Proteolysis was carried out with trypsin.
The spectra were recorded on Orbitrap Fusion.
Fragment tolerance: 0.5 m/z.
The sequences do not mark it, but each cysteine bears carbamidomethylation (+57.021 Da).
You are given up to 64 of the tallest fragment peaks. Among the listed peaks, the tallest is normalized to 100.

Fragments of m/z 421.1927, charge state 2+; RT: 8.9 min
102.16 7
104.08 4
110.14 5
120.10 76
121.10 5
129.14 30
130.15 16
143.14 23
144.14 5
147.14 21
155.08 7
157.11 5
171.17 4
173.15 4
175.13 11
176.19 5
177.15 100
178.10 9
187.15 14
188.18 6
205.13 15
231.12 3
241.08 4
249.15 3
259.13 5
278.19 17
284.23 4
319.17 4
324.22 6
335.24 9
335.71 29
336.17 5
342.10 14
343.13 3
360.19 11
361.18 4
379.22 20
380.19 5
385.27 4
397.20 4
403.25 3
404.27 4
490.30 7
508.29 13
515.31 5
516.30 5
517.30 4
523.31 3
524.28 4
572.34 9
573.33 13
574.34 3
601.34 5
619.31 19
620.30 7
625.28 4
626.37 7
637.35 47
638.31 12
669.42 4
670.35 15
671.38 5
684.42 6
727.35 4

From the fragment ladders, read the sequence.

The 2+ precursor ion, m/z 421.1927, has neutral mass 840.371 Da.

y ladder (C-terminus first), start = water + proton (19.018):
y1 147.14: +128.12 = K/Q
y2 278.19: +131.05 = M
y3 379.22: +101.03 = T
y4 508.29: +129.07 = E
y5 637.35: +129.06 = E
Subtracting the last y ion from MH+: 204.03 = a gap that may be F + G, or G + M(+15.99) (this step gives no order)

From these steps alone: <204.03>EETM(K/Q).

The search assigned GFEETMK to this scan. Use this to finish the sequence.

204.03 = GF (calculated 204.090)
The whole peptide comes to 840.369 Da, against 840.371 measured.

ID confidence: 0.99
Peak assignments: a2 = 177.15, immonium F = 120.10, y5 = 637.35, y1-H2O = 129.14, y1 = 147.14, y3 = 379.22, y5-H2O = 619.31, y2 = 278.19, b2 = 205.13, b2-H2O = 187.15, y4 = 508.29, y5 13C = 638.31, y4-H2O = 490.30, y3 13C = 380.19, immonium M = 104.08